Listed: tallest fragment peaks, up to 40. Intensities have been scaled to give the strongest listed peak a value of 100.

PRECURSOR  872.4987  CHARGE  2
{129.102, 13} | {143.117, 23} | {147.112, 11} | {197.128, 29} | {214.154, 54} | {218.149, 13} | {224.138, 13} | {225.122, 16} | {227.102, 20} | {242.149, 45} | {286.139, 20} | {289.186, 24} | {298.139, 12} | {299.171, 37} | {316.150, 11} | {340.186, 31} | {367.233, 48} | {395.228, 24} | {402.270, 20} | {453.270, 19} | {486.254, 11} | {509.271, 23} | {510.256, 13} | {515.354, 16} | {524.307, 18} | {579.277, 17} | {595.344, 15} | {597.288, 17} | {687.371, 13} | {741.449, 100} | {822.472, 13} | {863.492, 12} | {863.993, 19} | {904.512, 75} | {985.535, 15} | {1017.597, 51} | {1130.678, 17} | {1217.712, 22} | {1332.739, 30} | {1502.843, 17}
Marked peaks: 147.112 y1 +K | 218.149 y2 +A | 289.186 y3 +A | 402.270 y4 +L | 515.354 y5 +L | 741.449 y7 +PE | 904.512 y8 +Y | 1017.597 y9 +I | 1130.678 y10 +L | 1217.712 y11 +S | 1332.739 y12 +D | 1502.843 y14 +GI | 242.149 b2 +QL | 299.171 b3 +G | 129.102 y1-H2O | 224.138 b2-H2O | 225.122 b2-NH3 | 395.228 b4-NH3 | 509.271 b5-H2O | 510.256 b5-NH3 | 597.288 b6-NH3 | 822.472 b8-H2O | 985.535 b9-H2O | 214.154 a2 | 863.492 prec-H2O^2 | 227.102 int. PE | 286.139 int. GID | 298.139 int. IDS-H2O | 316.150 int. IDS | 340.186 int. PEL | 453.270 int. PELL | 524.307 int. PELLA | 595.344 int. PELLAA | 863.993 prec-H2O^2 M+1
Best candidate: QLGIDSLIYPELLAAK, 99%
Chemical formula: C81H134N18O24 | Precursor error: +0.6 ppm | Explained intensity: 86% | Backbone bonds with an ion: 13 of 15 | Stretches of unproven order: Q1-L2, P10-E11

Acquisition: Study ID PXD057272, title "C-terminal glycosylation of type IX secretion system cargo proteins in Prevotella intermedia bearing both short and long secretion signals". The sample under study is from Prevotella intermedia ATCC 25611 = DSM 20706. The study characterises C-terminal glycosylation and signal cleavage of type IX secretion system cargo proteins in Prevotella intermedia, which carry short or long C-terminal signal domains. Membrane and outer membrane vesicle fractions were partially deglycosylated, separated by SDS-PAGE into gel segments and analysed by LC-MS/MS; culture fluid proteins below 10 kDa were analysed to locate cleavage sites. Experimental condition: strain: ATCC 25611; medium: brain-heart infusion and tryptic soy broth with hemin, vitamin K and cysteine; time: 24 h growth. Cleaved with trypsin. Source instrument: Orbitrap Fusion Lumos.